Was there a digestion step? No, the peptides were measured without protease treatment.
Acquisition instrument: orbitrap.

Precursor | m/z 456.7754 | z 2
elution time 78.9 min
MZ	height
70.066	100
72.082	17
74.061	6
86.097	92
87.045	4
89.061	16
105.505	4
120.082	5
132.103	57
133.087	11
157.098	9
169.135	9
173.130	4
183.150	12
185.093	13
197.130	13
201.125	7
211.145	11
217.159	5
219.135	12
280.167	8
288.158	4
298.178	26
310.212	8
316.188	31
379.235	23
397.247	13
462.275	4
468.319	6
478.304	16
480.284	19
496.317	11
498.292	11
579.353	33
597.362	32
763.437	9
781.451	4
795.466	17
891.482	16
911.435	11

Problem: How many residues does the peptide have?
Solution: It has 9 residues.

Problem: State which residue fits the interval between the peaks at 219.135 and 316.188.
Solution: Gap 97.053: proline (P), residue mass 97.053.

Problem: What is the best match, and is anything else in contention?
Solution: VPISVTPSL (confidence 0.99)

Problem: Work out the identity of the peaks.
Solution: 132.10 (y(1)); 219.14 (y(2)); 316.19 (y(3)); 197.13 (b(2)); 310.21 (b(3)); 397.25 (b(4)); 496.32 (b(5)); 597.36 (b(6)); 781.45 (b(8)); 201.13 (y(2)-H2O); 298.18 (y(3)-H2O); 498.29 (y(5)-H2O); 795.47 (y(8)-H2O); 379.24 (b(4)-H2O); 478.30 (b(5)-H2O); 579.35 (b(6)-H2O); 763.44 (b(8)-H2O); 169.14 (a(2)); 468.32 (a(5)); 157.10 (PS-CO internal); 183.15 (PI-CO internal); 185.09 (PS internal); 211.15 (PI internal); 288.16 (SVT internal); 70.07 (immonium P); 72.08 (immonium V); 74.06 (immonium T); 86.10 (immonium L/I)

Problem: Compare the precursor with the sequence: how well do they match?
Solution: Since the calculated m/z is 456.7737, the error works out to +3.8 ppm.

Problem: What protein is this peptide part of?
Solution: Probable maltase-glucoamylase 2 (MGAM2, Q2M2H8), residues 2098 to 2106.

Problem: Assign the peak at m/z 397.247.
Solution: m/z 397.247, ion b(4), the first 4 residues (VPIS), charge 1+.